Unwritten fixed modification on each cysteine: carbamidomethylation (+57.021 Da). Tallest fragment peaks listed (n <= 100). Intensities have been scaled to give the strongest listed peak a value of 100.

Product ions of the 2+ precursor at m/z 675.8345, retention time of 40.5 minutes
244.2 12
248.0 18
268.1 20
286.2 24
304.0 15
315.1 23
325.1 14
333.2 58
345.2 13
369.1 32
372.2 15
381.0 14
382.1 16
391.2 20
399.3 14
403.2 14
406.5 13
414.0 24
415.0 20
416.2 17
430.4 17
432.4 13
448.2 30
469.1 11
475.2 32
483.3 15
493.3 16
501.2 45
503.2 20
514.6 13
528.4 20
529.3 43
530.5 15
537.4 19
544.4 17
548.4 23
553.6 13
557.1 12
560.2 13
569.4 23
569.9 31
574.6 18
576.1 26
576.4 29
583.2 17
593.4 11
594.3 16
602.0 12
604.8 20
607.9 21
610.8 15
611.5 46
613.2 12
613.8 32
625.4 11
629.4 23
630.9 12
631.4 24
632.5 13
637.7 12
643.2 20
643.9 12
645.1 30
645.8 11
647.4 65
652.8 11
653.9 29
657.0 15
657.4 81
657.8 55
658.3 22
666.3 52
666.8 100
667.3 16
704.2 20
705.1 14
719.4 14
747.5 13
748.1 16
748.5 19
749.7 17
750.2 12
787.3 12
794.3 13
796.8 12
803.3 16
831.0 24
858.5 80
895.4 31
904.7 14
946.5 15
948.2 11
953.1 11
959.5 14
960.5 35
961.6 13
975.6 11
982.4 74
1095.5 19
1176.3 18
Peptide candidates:
1. AALLSTM[+15.9949]AGQSER, 0.99
Molecular formula: C54H95N17O21S | Mass error: -4.8 ppm | Bond coverage: 7 of 12 | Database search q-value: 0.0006 | Observed mass: 1349.654 Da | Residues the ladder does not order: A1-L3, G9-Q10, S11-R13
Matched peaks:
| m/z | ion |
|---|---|
| 666.8 | parent-H2O²⁺ |
| 982.4 | y9 |
| 647.4 | y6 |
| 960.5 | b10 |
| 369.1 | b4 |
| 895.4 | y8 |
| 448.2 | y8²⁺ |
| 576.4 | y5 |
| 548.4 | y10²⁺ |
| 391.2 | y3 |
| 1095.5 | y10 |
| 794.3 | y7 |
| 961.6 | b10+i |

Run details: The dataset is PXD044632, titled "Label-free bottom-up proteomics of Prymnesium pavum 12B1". The sample is from Prymnesium parvum. Conditions of this sample: strain: 12B1; material: lyophilized cell pellet; extract: tryptic peptides (urea/SDS lysate). Digest: trypsin. Data were collected with CID fragmentation on Orbitrap Fusion. Expect fragment mass errors of up to 0.5 m/z.